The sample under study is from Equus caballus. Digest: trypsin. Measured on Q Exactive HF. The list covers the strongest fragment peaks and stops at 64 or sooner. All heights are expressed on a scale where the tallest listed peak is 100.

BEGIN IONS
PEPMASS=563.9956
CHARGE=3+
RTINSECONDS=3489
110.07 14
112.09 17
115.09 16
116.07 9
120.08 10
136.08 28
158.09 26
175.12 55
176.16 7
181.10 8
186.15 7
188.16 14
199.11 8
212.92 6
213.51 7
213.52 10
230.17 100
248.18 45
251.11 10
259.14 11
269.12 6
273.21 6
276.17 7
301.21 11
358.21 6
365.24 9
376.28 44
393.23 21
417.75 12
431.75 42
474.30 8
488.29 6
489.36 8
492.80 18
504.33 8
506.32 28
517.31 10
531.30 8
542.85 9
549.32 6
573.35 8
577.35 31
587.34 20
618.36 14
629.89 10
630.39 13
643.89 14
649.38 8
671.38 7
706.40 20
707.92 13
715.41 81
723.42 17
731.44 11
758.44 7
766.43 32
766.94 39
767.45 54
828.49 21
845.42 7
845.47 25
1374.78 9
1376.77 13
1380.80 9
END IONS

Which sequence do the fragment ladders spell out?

Neutral precursor mass: 1688.965 Da, from m/z 563.9956 at charge 3+.

y ions in order from the C-terminus, measured from water plus a proton (19.018):
y1 175.12: +156.10 = R
y2 276.17: +101.05 = T
y4 517.31: +241.14 = a gap consistent with L/I + Q
y5 618.36: +101.05 = T
y6 715.41: +97.05 = P
y7 828.49: +113.08 = L/I
Beyond the last y ion, up to the whole peptide (MH+): 861.48 = a gap (residues unknown)

We read the b series from the N-terminus, starting from a proton (1.007):
b1 393.23: +392.22 = Y with the terminal +229.16
b2 506.32: +113.09 = L/I
b3 577.35: +71.03 = A
b4 706.40: +129.05 = E

Between the cleavages of b 706.40 and y 828.49, by the precursor mass: 156.09 = R

Combined: [TMT6plex]-YLAERLPT[gap 241.14]TR. These steps give only the mass of each gap. L = Leu or Ile.

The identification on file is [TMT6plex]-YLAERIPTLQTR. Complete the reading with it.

Gap 241.14 -> LQ (241.143)
Peptide mass: 1688.978 Da (calculated).

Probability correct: 99%
What each peak is: 112.09 imm(R-NH3), 136.08 imm(Y), 158.09 y_1-NH3, 175.12 y_1, 181.10 int PT-H2O, 199.11 int PT, 230.17 tag ion, 259.14 y_2-NH3, 276.17 y_2, 358.21 y_6++, 365.24 a_1, 393.23 b_1, 431.75 b_5++, 488.29 b_6++, 492.80 y_8++, 506.32 b_2, 517.31 y_4, 577.35 b_3, 587.34 b_8++, 618.36 y_5, 643.89 b_9++, 649.38 y_11++, 706.40 b_4, 707.92 b_10++, 715.41 y_6, 758.44 b_11++, 828.49 y_7, 845.47 b_5-NH3